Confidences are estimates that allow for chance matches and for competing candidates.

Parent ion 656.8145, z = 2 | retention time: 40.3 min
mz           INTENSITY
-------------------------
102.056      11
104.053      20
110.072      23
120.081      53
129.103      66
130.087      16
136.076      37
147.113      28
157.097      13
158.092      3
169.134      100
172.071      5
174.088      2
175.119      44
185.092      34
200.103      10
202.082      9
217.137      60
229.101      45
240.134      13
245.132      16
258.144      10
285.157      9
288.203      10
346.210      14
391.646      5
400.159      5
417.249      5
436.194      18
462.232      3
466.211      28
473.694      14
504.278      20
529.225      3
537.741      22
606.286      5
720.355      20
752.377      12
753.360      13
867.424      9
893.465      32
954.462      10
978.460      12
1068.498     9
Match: LMNSFSESAAQK (prob. 99%)
Formula: C55H89N15O20S
Calculated mass: 1311.6129 Da
Precursor mass error: +1.2 ppm
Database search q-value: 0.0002
Observed mass: 1311.614 Da
Order taken from the database: L1-M2, S6-E7, A10-Q11
Fragment matches: immonium E 102.056 | immonium M 104.053 | immonium F 120.081 | y1-H2O 129.103 | y1-NH3 130.087 | y1 147.113 | a2 217.137 | b2 245.132 | y2-NH3 258.144 | y3 346.210 | y4 417.249 | y5 504.278 | y7 720.355 | y8 867.424 | y9 954.462 | y10 1068.498

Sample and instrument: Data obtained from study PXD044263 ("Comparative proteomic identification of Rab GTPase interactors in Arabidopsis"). Taxonomy: Arabidopsis thaliana. Sample details: strain: Col-0; material: roots; treatment: naphthyl acetic acid; dose: 5 µM; time: 3 days after treatment (17 days growth); medium: 0.3x Murashige and Skoog, 1% sucrose, liquid; extract: anti-GFP co-immunoprecipitation of crosslinked microsomes. Enzyme used for proteolysis: trypsin. Tandem mass spectra were obtained on Q Exactive.